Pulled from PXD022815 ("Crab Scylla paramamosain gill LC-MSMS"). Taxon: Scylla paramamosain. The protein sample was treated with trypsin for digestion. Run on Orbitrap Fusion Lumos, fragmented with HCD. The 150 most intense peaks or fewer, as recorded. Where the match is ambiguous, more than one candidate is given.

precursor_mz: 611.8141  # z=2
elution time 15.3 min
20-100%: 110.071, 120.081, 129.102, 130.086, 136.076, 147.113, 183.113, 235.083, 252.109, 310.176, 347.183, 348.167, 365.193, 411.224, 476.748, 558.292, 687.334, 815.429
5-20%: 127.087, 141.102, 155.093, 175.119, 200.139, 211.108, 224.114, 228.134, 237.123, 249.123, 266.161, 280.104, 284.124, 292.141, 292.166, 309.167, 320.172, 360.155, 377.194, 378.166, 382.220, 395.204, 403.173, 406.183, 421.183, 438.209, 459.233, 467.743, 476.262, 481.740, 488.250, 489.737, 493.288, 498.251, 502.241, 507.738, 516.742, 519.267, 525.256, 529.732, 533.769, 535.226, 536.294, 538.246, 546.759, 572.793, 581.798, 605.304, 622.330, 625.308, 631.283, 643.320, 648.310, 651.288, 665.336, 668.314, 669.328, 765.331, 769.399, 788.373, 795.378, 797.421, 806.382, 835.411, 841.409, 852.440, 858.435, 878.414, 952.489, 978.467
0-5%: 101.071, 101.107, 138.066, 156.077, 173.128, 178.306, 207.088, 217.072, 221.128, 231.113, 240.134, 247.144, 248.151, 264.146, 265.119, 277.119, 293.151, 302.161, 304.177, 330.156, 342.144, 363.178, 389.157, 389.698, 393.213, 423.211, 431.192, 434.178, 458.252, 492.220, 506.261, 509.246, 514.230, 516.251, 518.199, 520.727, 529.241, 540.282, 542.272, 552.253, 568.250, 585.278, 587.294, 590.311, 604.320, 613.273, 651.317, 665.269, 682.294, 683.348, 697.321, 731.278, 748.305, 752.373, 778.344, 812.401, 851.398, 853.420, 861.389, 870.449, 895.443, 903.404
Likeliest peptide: LNHK(carb)EFTYK [90%]
Mods: carbamylation on K4
Chemical formula: C56H83N15O16
Error: -0.5 ppm
Backbone bonds with an ion: 7 of 8
Stretches of unproven order: L1-N2
Assigned peaks: 136.076 -> imm. Y; 110.071 -> imm. H; 129.102 -> y1-H2O; 147.113 -> y1; 130.086 -> y1-NH3; 310.176 -> y2; 365.193 -> b3; 687.334 -> y5; 252.109 -> internal NH; 411.224 -> y3; 558.292 -> y4; 347.183 -> b3-H2O; 348.167 -> b3-NH3; 120.081 -> imm. F; 489.737 -> y7-NH3(2+); 841.409 -> y6-NH3; 211.108 -> b2-NH3; 648.310 -> b5-NH3; 237.123 -> internal TY-CO; 669.328 -> y5-H2O; 292.166 -> y2-H2O; 519.267 -> b4-NH3; 228.134 -> b2; 360.155 -> internal EFT-H2O; 309.167 -> internal HK(carb); 665.336 -> b5; 498.251 -> y7(2+); 978.467 -> y7-NH3; 249.123 -> internal FT; 795.378 -> b6-NH3; 200.139 -> a2; 378.166 -> internal EFT; 546.759 -> y8-NH3(2+); 224.114 -> internal NH-CO; 536.294 -> b4; 858.435 -> y6; 438.209 -> internal HK(carb)E; 231.113 -> internal FT-H2O; 585.278 -> internal HK(carb)EF; 552.253 -> internal NHK(carb)E; 277.119 -> internal EF; 540.282 -> y4-H2O; 265.119 -> internal TY; 812.401 -> b6; 895.443 -> b7-H2O; 293.151 -> y2-NH3; 423.211 -> internal NHK(carb); 221.128 -> internal FT-CO; 393.213 -> y3-H2O; 101.107 -> imm. K